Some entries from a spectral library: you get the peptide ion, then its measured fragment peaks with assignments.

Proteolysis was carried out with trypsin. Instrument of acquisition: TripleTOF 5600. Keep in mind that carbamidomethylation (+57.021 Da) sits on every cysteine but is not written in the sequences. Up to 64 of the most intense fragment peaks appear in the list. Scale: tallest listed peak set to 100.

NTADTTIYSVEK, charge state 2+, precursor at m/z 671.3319
-----
110.07 : 12.98,
129.10 : 6.27,
155.08 : 7.16,
157.10 : 9.84,
172.10 : 7.61,
175.12 : 8.95,
188.10 : 12.54 a2,
209.13 : 6.27,
216.10 : 19.25 b2,
224.10 : 22.38,
238.08 : 27.76,
241.12 : 9.04,
242.11 : 21.94,
258.15 : 7.61 y2-H2O,
259.14 : 12.54 a3,
266.15 : 18.80,
269.12 : 8.06 b3-H2O,
274.18 : 8.95,
276.16 : 9.84 y2,
278.15 : 14.42,
283.18 : 8.95,
295.18 : 29.54,
310.10 : 10.30,
313.19 : 23.73,
323.17 : 30.52,
325.18 : 12.08,
328.11 : 13.43,
341.19 : 23.28,
343.07 : 8.59,
352.20 : 10.82,
365.18 : 8.96,
370.21 : 12.54,
380.19 : 43.90,
382.20 : 12.94,
398.20 : 30.44,
400.13 : 17.00,
434.25 : 8.50,
437.20 : 87.50,
451.27 : 30.47,
458.26 : 40.80,
461.25 : 26.42,
462.25 : 16.64 y4,
469.28 : 25.15,
472.15 : 31.86,
479.26 : 100.00,
487.11 : 7.69,
497.27 : 87.35,
515.28 : 81.93,
536.28 : 19.69,
554.29 : 21.03,
625.32 : 15.70 y5,
626.27 : 7.61,
635.32 : 8.06,
653.36 : 27.44,
699.33 : 5.37 b7-H2O,
738.41 : 8.51 y6,
817.35 : 5.69,
839.45 : 15.22 y7,
920.42 : 5.42,
940.49 : 17.46 y8,
1014.49 : 6.26,
1055.53 : 38.94 y9,
1126.56 : 42.53 y10,
1323.64 : 11.44
-----
Match confidence: 99%

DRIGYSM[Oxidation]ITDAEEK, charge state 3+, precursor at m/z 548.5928
-----
129.10 : 16.53 y1-H2O,
130.09 : 9.91 y1-NH3,
136.08 : 9.91 Imm-Y,
147.11 : 13.22 y1,
159.07 : 13.23,
175.12 : 9.91,
197.12 : 39.67,
217.09 : 13.23,
221.13 : 9.91,
253.10 : 9.91,
255.11 : 23.14 b2-NH3,
258.14 : 23.13 y2-H2O,
272.14 : 9.92 b2,
276.16 : 26.44 y2,
282.22 : 36.55,
330.13 : 10.13 int AEE,
387.19 : 19.82 y3-H2O,
397.18 : 16.53,
442.24 : 23.13 b4,
476.24 : 23.13 y4,
476.72 : 9.91 y8^2,
527.26 : 19.82 b9^2,
577.31 : 34.23 a5,
591.26 : 39.65 y5,
605.30 : 42.63 b5,
664.34 : 16.97,
674.32 : 59.67 b6-H2O,
692.31 : 100.00 y6,
693.33 : 20.01,
747.38 : 19.82,
755.31 : 6.61,
761.37 : 9.91,
775.38 : 15.50,
787.37 : 6.61 y7-H2O,
805.43 : 13.22,
839.38 : 60.30 b7,
840.31 : 6.61,
952.43 : 13.23 y8,
952.48 : 6.61,
1040.38 : 6.61,
1264.38 : 3.31,
1329.64 : 3.31,
1409.59 : 3.31,
1460.61 : 3.31,
1539.68 : 3.31,
1839.65 : 3.52
-----
Match confidence: 99%

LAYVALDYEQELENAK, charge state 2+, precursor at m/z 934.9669
-----
136.08 : 9.96 Imm-Y,
204.09 : 12.45,
218.15 : 12.45 y2,
235.15 : 9.96,
263.14 : 9.97,
276.14 : 9.96,
280.16 : 7.47,
303.17 : 9.96,
332.19 : 20.07 y3,
334.18 : 9.96,
348.19 : 23.65 b3,
360.22 : 10.11,
419.25 : 10.12,
447.26 : 12.45 b4,
461.24 : 12.60 y4,
489.21 : 7.47,
490.31 : 19.92,
518.30 : 30.93 b5,
532.31 : 9.96,
574.32 : 14.94 y5,
603.24 : 7.47,
631.38 : 47.31 b6,
676.29 : 7.62,
683.27 : 7.47,
698.33 : 7.47,
702.83 : 8.84 y12-H2O^2,
703.38 : 14.94 y6,
734.42 : 9.96,
746.42 : 10.52,
760.35 : 9.96,
761.36 : 17.43 y13^2,
831.43 : 19.93 y7,
832.39 : 9.96,
842.90 : 9.96 y14^2,
913.47 : 9.96,
914.37 : 9.96,
923.07 : 12.45,
960.45 : 25.05 y8,
1038.52 : 9.96 b9,
1044.52 : 12.45,
1045.51 : 9.96,
1046.48 : 18.80,
1046.54 : 32.52,
1123.48 : 10.85,
1123.53 : 38.11 y9,
1182.52 : 7.48,
1205.56 : 7.47,
1238.55 : 100.00 y10,
1276.56 : 7.47,
1295.62 : 17.43 b11,
1299.60 : 7.47,
1317.61 : 7.47,
1341.58 : 7.47,
1351.64 : 69.73 y11,
1352.60 : 25.78,
1408.67 : 19.92,
1408.77 : 7.47,
1422.67 : 74.37 y12,
1521.72 : 18.33 y13,
1521.79 : 10.11,
1537.78 : 9.97,
1538.73 : 7.47,
1651.79 : 12.61 b14,
4668.66 : 18.33
-----
Match confidence: 99%

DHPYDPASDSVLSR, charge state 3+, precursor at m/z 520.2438
-----
110.07 : 8.97 Imm-H,
116.07 : 8.97,
133.08 : 8.97,
136.07 : 22.42 Imm-Y,
175.10 : 8.97,
203.07 : 13.45,
205.11 : 8.97,
225.10 : 22.42 a2,
245.13 : 22.42,
253.09 : 68.16 b2,
254.09 : 13.45,
272.08 : 13.45,
300.15 : 13.45,
311.18 : 13.45,
321.13 : 13.45,
363.15 : 13.45 b6^2,
371.15 : 17.93,
375.24 : 27.34 y3,
376.15 : 17.93 int PYD,
402.17 : 8.97,
473.22 : 8.97,
474.24 : 8.97,
474.31 : 44.09 y4,
503.29 : 8.97,
513.21 : 17.93 b4,
544.24 : 17.93,
561.33 : 31.40 y5,
610.23 : 8.97 b5-H2O,
628.24 : 100.00 b5,
629.22 : 8.97,
658.36 : 8.97 y6-H2O,
676.36 : 35.86 y6,
725.29 : 18.36 b6,
763.40 : 40.82 y7,
796.31 : 17.93,
810.35 : 13.45,
811.37 : 33.52,
834.34 : 7.16,
834.40 : 13.45,
1067.39 : 8.97 b10-H2O,
1067.44 : 8.97,
1180.59 : 4.48,
1409.66 : 4.77
-----
Match confidence: 99%

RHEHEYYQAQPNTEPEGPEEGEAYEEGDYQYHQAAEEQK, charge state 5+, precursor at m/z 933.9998
-----
136.08 : 10.17 Imm-Y,
227.10 : 20.07 int EP,
258.15 : 9.67 y2-NH3,
284.12 : 20.01 int PEG,
295.14 : 11.15,
298.10 : 9.78,
413.16 : 10.17,
424.19 : 11.87,
442.20 : 14.77,
533.25 : 12.46 y4,
572.26 : 15.05 b8^2,
604.30 : 13.83 y5,
639.27 : 14.81,
675.32 : 13.54 y6,
689.31 : 31.15 b5,
786.36 : 12.02 y7-NH3,
803.39 : 10.82 y7,
808.02 : 10.50 b20^3,
825.34 : 13.77,
827.88 : 13.12 b13^2,
848.37 : 25.71 y14^2,
848.86 : 19.02,
852.38 : 24.27 b6,
870.04 : 11.16 b22^3,
883.39 : 12.67 b14-H2O^2,
893.39 : 22.02,
930.40 : 10.17 parent-H2O^5,
940.45 : 21.04 y8,
951.40 : 9.84,
961.74 : 43.63 y25^3,
995.43 : 12.14,
1015.44 : 29.83 b7,
1029.93 : 25.63 y17^2,
1030.45 : 24.98,
1033.95 : 26.39 b17^2,
1034.44 : 28.96,
1103.51 : 18.75 y9,
1143.50 : 16.21 b8,
1214.53 : 28.27 b9,
1214.54 : 15.75 y10-NH3,
1231.56 : 25.37 y10,
1314.59 : 11.49 a10,
1314.61 : 11.44,
1315.58 : 13.45,
1342.59 : 100.00 b10,
1342.60 : 47.22,
1443.09 : 17.64,
1566.66 : 10.52,
1566.67 : 44.70 y13,
1765.79 : 10.50 b14-H2O,
1783.77 : 10.94,
1783.78 : 98.44 b14,
1824.76 : 39.79 y15,
1987.83 : 59.33 y16,
2009.88 : 21.04 b16,
2244.93 : 32.54 y19,
2292.99 : 21.81 b19,
2600.07 : 21.04 y22,
2600.09 : 18.88,
2608.10 : 12.83 b22,
2679.12 : 17.71,
2679.15 : 17.38 b23,
2883.19 : 63.62 y25,
4665.97 : 28.64 parent
-----
Match confidence: 99%